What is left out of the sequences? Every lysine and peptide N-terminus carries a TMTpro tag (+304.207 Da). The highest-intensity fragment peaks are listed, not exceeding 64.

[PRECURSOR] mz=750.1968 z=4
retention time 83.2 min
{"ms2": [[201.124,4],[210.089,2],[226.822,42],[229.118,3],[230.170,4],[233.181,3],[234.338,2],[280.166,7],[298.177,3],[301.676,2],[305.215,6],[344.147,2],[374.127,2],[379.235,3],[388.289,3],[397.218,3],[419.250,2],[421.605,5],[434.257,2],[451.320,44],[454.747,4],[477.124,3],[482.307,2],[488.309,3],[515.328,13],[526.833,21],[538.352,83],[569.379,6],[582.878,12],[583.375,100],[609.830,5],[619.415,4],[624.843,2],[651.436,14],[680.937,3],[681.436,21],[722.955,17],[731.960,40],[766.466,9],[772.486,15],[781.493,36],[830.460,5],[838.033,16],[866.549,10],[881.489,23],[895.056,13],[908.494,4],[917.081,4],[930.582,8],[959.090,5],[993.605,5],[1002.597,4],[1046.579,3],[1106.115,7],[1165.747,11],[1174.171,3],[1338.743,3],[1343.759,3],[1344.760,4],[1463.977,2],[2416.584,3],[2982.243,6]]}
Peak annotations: 451.320 [y1 +K], 538.352 [y2 +S], 651.436 [y3 +I], 766.466 [y4 +D], 881.489 [y5 +D], 434.257 [b1 +E], 526.833 [b4(2+) +SVK], 1165.747 [b5 +I], 583.375 [b5(2+)], 681.436 [b7(2+) +PV], 731.960 [b8(2+) +T], 781.493 [b9(2+) +V], 838.033 [b10(2+) +L], 866.549 [b11(2+) +G], 895.056 [b12(2+) +G], 930.582 [b13(2+) +A], 959.090 [b14(2+) +G], 1002.597 [b15(2+) +S], 1174.171 [b18(2+) +LDD], 624.843 [y10-18(2+)], 722.955 [b8-18(2+)], 772.486 [b9-18(2+)], 993.605 [b15-18(2+)], 201.124 [int(VT)], 229.118 [int(LD)], 280.166 [int(PVT-18)], 298.177 [int(PVT)], 344.147 [int(LDD)], 305.215 [whole tag]
Best candidate: ESVKIPVTVLGGAGSLDDISK
Posterior probability: 99%
Explained intensity: 76%; Backbone bonds with an ion: 17 of 20; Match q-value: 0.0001; From protein: imidazole glycerol-phosphate synthase (hisF, Q6MME3); Position in protein: 194-214

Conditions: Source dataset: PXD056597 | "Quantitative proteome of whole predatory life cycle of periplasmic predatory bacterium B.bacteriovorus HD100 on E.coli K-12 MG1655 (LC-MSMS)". Sampled organism(s): Bdellovibrio bacteriovorus HD100. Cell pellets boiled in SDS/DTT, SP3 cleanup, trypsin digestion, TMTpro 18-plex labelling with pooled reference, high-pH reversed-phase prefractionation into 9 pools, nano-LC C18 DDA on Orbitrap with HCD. The proteins were cleaved with trypsin. Which instrument? Orbitrap Fusion Lumos.